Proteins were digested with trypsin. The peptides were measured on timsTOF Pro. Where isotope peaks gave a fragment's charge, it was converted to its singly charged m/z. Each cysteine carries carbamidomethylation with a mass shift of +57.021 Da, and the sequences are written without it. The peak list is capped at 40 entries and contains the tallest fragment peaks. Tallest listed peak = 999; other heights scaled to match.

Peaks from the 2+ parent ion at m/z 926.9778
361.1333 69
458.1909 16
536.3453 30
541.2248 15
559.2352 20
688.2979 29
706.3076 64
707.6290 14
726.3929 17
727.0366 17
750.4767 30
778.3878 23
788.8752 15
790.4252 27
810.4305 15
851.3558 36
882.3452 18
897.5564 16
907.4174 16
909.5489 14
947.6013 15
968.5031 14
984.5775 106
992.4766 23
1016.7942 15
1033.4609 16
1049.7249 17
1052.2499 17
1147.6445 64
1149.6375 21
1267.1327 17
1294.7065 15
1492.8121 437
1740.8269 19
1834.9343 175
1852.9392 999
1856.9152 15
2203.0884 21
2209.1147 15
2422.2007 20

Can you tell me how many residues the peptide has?
It has 15 residues.

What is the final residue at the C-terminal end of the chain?
Lysine, K.

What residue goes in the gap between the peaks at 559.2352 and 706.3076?
A gap of 147.0724 fits phenylalanine (F), residue mass 147.0684.

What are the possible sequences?
#1 TDGSPTFYSFK[hydroxyisobutyryl]YLIK 0.90

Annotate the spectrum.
[(361.1333, "b4"), (458.1909, "b5"), (536.3453, "y4"), (541.2248, "b6-H2O"), (559.2352, "b6"), (688.2979, "b7-H2O"), (706.3076, "b7"), (750.4767, "y5"), (788.8752, "b13-NH3^2+"), (790.4252, "y12^2+"), (810.4305, "y13-NH3^2+"), (851.3558, "b8-H2O"), (897.5564, "y6"), (984.5775, "y7"), (1147.6445, "y8"), (1294.7065, "y9"), (1492.8121, "y11"), (1852.9392, "p")]